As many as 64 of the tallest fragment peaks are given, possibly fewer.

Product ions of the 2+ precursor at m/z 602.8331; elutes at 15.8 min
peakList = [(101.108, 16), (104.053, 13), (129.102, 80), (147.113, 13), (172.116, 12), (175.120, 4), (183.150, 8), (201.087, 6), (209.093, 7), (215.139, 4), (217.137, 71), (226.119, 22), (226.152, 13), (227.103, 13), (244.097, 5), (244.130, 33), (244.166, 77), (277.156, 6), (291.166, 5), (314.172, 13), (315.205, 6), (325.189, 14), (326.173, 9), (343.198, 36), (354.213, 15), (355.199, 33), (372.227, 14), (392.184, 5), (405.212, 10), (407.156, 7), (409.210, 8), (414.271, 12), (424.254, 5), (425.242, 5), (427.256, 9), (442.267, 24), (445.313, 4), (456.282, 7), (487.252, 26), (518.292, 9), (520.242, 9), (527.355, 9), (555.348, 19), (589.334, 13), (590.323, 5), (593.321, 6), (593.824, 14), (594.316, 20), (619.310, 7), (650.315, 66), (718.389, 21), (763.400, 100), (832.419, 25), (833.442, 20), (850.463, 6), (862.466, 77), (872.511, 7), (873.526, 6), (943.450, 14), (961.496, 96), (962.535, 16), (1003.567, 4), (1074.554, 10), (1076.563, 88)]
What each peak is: 101.108 [a1+] | 129.102 [y1-H2O+] | 147.113 [y1+] | 226.119 [b2-H2O+] | 227.103 [b2-NH3+] | 244.130 [b2+] | 244.166 [y2+] | 277.156 [internal LY] | 314.172 [internal DVV] | 315.205 [a3+] | 325.189 [b3-H2O+] | 326.173 [b3-NH3+] | 343.198 [b3+] | 354.213 [y3-H2O+] | 355.199 [y3-NH3+] | 372.227 [y3+] | 392.184 [internal LYD] | 407.156 [internal YDQ] | 414.271 [a4+] | 424.254 [b4-H2O+] | 425.242 [b4-NH3+] | 427.256 [internal DVVL] | 442.267 [b4+] | 487.252 [y4+] | 520.242 [internal LYDQ] | 527.355 [a5+] | 555.348 [b5+] | 593.824 [p-H2O++] | 594.316 [p-NH3++] | 650.315 [y5+] | 763.400 [y6+] | 833.442 [b7+] | 862.466 [y7+] | 961.496 [b8+] | 1076.563 [y9+]
Sequence: KDVVLYDQPK
How sure: 99%
Mods: none | Elemental formula: C55H89N13O17 | Calculated monoisotopic mass: 1203.6499 Da | Precursor error: +1.4 ppm | Intensity explained: 75% | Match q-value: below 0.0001 | Organism: Cellulophaga lytica | Stretches of unproven order: none
Probably co-isolated: MIENEALNGSK/2 at m/z 603.30, with 291.166 [y3+] | 405.212 [y4+] | 518.292 [y5+] | 589.334 [y6+] | 832.419 [y8+]

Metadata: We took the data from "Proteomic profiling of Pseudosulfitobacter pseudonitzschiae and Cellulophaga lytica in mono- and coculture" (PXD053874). The study's record names Cellulophaga lytica and Pseudosulfitobacter pseudonitzschiae. Experimental condition: material: cells from agar colonies; medium: RMAR agar (1.2% agar). The digestion used trypsin. Instrument used: Orbitrap Exploris 480. Fragmentation used: HCD.